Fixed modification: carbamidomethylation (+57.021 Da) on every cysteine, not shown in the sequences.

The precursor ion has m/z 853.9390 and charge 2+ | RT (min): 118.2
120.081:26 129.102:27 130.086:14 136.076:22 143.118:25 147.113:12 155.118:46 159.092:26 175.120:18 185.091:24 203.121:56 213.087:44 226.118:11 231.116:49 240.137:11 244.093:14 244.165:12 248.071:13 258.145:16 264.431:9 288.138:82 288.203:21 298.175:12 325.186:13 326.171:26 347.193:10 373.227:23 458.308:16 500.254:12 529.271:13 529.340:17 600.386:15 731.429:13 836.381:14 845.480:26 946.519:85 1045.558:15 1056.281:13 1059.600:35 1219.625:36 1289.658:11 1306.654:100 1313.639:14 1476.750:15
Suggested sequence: VMGISCITNMAAGILR
Reliability: 0.99
Also possible: n/a
Modifications: only the fixed ones
Formula: C71H127N21O21S3
Calculated mass: 1705.8678 Da
Precursor mass error: -2.5 ppm
Share of listed intensity explained: 56%
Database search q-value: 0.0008
Identified fragments:
  175.120 y_1
  203.121 a_2
  231.116 b_2
  248.071 internal-SC
  258.145 internal-GIS
  288.138 b_3
  288.203 y_2
  458.308 y_4
  529.340 y_5
  600.386 y_6
  731.429 y_7
  845.480 y_8
  946.519 y_9
  1059.600 y_10
  1219.625 y_11
  1289.658 y_12-NH3
  1306.654 y_12
  1476.750 y_14

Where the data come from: Conditions of this sample: organism: Clostridium kluyveri-dominated enrichment culture; material: cell pellet; medium: mineral medium. Proteins were proteolysed with trypsin. Precursors were fragmented using HCD; instrument: Q Exactive.